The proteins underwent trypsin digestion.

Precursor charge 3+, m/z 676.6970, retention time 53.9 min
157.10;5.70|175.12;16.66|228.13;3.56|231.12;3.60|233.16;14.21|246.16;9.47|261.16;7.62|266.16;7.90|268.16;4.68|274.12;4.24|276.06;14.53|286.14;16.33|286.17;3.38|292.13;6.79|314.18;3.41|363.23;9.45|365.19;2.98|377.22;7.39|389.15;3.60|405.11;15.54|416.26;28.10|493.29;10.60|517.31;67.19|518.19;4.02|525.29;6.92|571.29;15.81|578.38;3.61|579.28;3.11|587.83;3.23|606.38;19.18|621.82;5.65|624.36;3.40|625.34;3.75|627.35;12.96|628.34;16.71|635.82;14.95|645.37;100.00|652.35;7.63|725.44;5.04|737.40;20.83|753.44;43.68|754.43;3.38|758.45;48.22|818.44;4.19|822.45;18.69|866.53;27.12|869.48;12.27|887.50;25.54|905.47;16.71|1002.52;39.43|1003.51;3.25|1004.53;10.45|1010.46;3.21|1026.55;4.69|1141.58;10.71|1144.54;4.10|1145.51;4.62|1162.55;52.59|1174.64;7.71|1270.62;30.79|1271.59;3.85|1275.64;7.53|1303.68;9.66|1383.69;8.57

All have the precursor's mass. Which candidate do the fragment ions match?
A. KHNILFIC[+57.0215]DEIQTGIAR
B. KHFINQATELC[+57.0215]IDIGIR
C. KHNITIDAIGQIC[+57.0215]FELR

Answer: A (KHNILFIC[+57.0215]DEIQTGIAR). Compare the matched b and y ions: 21 for A, 2 for B and 4 for C.

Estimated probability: 0.99
Labelled peaks: 175.12 = y1; 228.13 = internal-NI; 233.16 = internal-LF-CO; 246.16 = y2; 261.16 = internal-LF; 266.16 = b2; 274.12 = internal-IC[+57.0215]; 276.06 = internal-C[+57.0215]D; 314.18 = y6-H2O²⁺; 365.19 = internal-HNI; 377.22 = b6²⁺; 389.15 = internal-IC[+57.0215]D; 405.11 = internal-C[+57.0215]DE; 416.26 = y4; 493.29 = b4; 517.31 = y5; 518.19 = internal-IC[+57.0215]DE; 571.29 = b9²⁺; 578.38 = a5; 606.38 = b5; 627.35 = y6-H2O; 628.34 = y6-NH3; 635.82 = b10²⁺; 645.37 = y6; 753.44 = b6; 758.45 = y7; 866.53 = b7; 869.48 = y8-H2O; 887.50 = y8; 1002.52 = y9; 1026.55 = b8; 1141.58 = b9; 1144.54 = y10-H2O; 1162.55 = y10; 1270.62 = b10; 1275.64 = y11